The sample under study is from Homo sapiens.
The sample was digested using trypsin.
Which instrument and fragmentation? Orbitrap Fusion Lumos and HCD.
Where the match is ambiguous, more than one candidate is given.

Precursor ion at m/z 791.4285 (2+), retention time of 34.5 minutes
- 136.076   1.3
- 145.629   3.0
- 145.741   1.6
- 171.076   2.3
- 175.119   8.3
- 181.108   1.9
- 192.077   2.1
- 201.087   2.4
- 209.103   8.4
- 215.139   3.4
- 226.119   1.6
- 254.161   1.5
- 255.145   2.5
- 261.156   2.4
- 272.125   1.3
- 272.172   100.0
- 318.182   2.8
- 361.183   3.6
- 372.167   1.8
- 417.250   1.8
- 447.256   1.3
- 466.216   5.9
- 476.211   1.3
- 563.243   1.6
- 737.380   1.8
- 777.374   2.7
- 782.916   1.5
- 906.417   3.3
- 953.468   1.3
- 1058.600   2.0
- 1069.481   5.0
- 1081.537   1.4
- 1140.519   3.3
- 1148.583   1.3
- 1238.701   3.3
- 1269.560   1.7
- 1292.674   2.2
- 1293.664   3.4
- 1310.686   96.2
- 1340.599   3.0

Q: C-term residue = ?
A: R (arginine).

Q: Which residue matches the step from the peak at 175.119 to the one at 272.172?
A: Observed 97.053, residue mass 97.053, matched to proline (P).

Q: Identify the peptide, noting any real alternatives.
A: VFAVVITDGRHDPR (near certain, 99%)

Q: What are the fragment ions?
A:
y1 175.119
internal IT 215.139
y2-H2O 254.161
y2-NH3 255.145
y2 272.172
b3 318.182
b4 417.250
internal DGRH 466.216
y6 737.380
precursor-NH3++ 782.916
b10 1058.600
y10-NH3 1148.583
b12-H2O 1292.674
b12-NH3 1293.664
b12 1310.686

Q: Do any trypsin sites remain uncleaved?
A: 1; cleavage was missed after R10.

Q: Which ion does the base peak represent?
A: m/z 272.172 is identified as y2, representing the last 2 residues (PR), charge 1+.

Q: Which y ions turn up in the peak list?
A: y1, y2 and y6.